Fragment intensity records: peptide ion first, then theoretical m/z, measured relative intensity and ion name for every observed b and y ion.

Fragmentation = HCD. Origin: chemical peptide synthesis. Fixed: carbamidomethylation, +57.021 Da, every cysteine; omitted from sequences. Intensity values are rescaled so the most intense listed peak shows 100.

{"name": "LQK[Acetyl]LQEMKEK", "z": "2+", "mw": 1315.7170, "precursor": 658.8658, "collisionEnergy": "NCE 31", "peak_list": [[147.113, 23, "y1"], [242.150, 48, "b2"], [276.155, 24, "y2"], [404.250, 10, "y3"], [412.255, 50, "b3"], [535.291, 6, "y4"], [538.294, 18, "y8^2+"], [602.324, 10, "y9^2+"], [664.333, 10, "y5"], [792.392, 40, "y6"], [905.476, 56, "y7"], [1075.582, 100, "y8"]]}

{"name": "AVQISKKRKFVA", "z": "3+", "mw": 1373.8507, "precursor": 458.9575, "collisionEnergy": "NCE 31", "peak_list": [[171.113, 32, "b2"], [189.123, 5, "y2"], [299.171, 10, "b3"], [438.793, 12, "y7^2+"], [482.309, 47, "y8^2+"], [538.851, 76, "y9^2+"], [593.875, 80, "b10^2+"], [602.880, 100, "y10^2+"], [620.388, 10, "y5"], [643.409, 5, "b11^2+"], [652.414, 24, "y11^2+"], [748.483, 27, "y6"], [876.578, 14, "y7"], [963.610, 64, "y8"]]}

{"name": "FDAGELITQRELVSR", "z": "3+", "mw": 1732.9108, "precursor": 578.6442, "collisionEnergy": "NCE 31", "peak_list": [[175.119, 4, "y1"], [262.151, 1, "y2"], [263.103, 27, "b2"], [334.140, 2, "b3"], [444.257, 1, "y7^2+"], [474.303, 2, "y4"], [494.780, 9, "y8^2+"], [551.322, 14, "y9^2+"], [607.864, 27, "y10^2+"], [672.386, 12, "y11^2+"], [700.896, 47, "y12^2+"], [736.415, 100, "y13^2+"], [793.928, 51, "y14^2+"]]}

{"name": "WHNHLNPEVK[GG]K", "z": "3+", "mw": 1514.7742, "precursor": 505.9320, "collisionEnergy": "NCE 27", "peak_list": [[147.113, 4, "y1"], [288.127, 6, "b4^2+"], [324.146, 15, "b2"], [344.669, 15, "b5^2+"], [357.711, 71, "y5^2+"], [389.251, 13, "y2"], [401.691, 76, "b6^2+"], [414.732, 8, "y6^2+"], [450.217, 2, "b7^2+"], [488.319, 21, "y3"], [514.738, 8, "b8^2+"], [564.273, 2, "b9^2+"], [575.247, 28, "b4"], [596.825, 23, "y9^2+"], [617.362, 9, "y4"], [665.355, 35, "y10^2+"], [685.342, 2, "b10^2+"], [688.331, 9, "b5"], [714.414, 100, "y5"], [802.374, 23, "b6"], [828.457, 19, "y6"], [941.541, 3, "y7"], [1028.470, 2, "b8"]]}

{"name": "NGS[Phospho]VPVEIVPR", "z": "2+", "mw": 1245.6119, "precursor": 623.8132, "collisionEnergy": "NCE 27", "peak_list": [[172.072, 3, "b2"], [175.119, 2, "y1"], [272.172, 9, "y2"], [339.070, 5, "b3"], [371.240, 10, "y3"], [405.248, 31, "y7^2+"], [454.782, 5, "y8^2+"], [484.324, 4, "y4"], [613.367, 7, "y5"], [712.435, 4, "y6"], [809.488, 100, "y7"], [908.556, 8, "y8"], [1075.555, 1, "y9"]]}

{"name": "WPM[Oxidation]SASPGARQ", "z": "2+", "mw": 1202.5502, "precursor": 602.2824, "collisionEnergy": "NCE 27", "peak_list": [[147.076, 3, "y1"], [264.648, 1, "y5^2+"], [284.139, 8, "b2"], [303.178, 1, "y2"], [431.175, 3, "b3"], [431.236, 2, "y4"], [460.716, 8, "y9^2+"], [509.243, 100, "y10^2+"], [518.207, 2, "b4"], [528.289, 31, "y5"], [589.244, 3, "b5"], [615.321, 23, "y6"], [676.276, 3, "b6"], [686.358, 11, "y7"], [773.390, 20, "y8"], [920.425, 12, "y9"], [1017.478, 9, "y10"]]}